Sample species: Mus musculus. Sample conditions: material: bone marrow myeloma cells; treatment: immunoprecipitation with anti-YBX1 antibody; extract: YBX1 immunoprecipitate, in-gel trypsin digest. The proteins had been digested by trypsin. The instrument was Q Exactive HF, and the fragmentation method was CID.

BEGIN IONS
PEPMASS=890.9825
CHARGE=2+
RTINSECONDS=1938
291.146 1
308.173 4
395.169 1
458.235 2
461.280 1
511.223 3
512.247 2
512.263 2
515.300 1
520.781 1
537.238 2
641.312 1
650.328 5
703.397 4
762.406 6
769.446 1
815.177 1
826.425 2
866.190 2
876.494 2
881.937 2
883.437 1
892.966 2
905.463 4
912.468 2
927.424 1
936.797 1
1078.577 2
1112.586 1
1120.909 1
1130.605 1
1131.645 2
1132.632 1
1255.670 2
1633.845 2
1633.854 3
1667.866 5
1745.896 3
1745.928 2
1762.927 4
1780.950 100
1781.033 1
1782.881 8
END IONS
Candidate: LH[+57.0215]DNLIISDLENTVK [0.35]
Precursor neutral mass: 1779.950 Da
What each peak is: 308.173 = b2, 461.280 = y4, 537.238 = b4, 650.328 = b5, 703.397 = y6, 876.494 = b7, 905.463 = y8, 1131.645 = y10, 1667.866 = y14, 1780.950 = p